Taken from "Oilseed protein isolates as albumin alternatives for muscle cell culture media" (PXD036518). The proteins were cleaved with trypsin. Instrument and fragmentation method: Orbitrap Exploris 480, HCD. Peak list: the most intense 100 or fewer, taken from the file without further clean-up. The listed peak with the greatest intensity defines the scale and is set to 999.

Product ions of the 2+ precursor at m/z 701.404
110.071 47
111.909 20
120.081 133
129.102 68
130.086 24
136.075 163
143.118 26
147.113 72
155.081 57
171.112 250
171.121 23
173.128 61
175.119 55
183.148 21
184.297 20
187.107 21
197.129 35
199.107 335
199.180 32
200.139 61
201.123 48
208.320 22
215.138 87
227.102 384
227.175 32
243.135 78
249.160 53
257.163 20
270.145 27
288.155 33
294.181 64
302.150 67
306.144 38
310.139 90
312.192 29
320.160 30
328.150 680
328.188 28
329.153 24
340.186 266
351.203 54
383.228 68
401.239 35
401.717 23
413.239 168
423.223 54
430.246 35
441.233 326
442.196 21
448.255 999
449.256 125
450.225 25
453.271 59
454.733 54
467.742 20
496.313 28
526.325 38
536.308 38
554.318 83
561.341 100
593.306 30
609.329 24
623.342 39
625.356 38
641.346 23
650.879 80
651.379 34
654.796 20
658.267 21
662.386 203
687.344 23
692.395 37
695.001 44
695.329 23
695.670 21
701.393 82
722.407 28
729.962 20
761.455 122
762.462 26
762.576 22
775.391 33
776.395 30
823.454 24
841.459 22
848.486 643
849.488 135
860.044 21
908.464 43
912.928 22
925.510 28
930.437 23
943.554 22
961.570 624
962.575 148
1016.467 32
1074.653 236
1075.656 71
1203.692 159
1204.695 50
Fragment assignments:
147.113 → y1
294.181 → y2
351.203 → y3
448.255 → y4
561.341 → y5
662.386 → y6
761.455 → y7
848.486 → y8
961.570 → y9
1074.653 → y10
1203.692 → y11
650.879 → y12^2
199.107 → b2
328.150 → b3
441.233 → b4
554.318 → b5
641.346 → b6
841.459 → b8
129.102 → y1-18
130.086 → y1-17
430.246 → y4-18
943.554 → y9-18
310.139 → b3-18
423.223 → b4-18
536.308 → b5-18
623.342 → b6-18
722.407 → b7-18
823.454 → b8-18
171.112 → a2
413.239 → a4
526.325 → a5
692.395 → precursor-18^2
155.081 → int. PG
173.128 → int. IS-28
187.107 → int. SV
197.129 → int. TL-18
199.180 → int. II-28
201.123 → int. IS
215.138 → int. TL
227.102 → int. PE
227.175 → int. II
243.135 → int. EI
270.145 → int. SVT-18
288.155 → int. SVT
302.150 → int. PGF
312.192 → int. TLP
340.186 → int. PEI
401.239 → int. ISVT
453.271 → int. PEII
120.081 → Imm-F
329.153 → b3 iso1
449.256 → y4 iso1
651.379 → y12^2 iso1
762.462 → y7 iso1
849.488 → y8 iso1
962.575 → y9 iso1
1075.656 → y10 iso1
1204.695 → y11 iso1
Hits: {"TPEIISVTLPGFK": "firm"}
Chemical formula: C66H108N14O19
Theoretical neutral mass: 1400.7915 Da
Bond coverage: 12 of 12
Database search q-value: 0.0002
Precursor neutral mass: 1400.793 Da
Residues the ladder does not order: none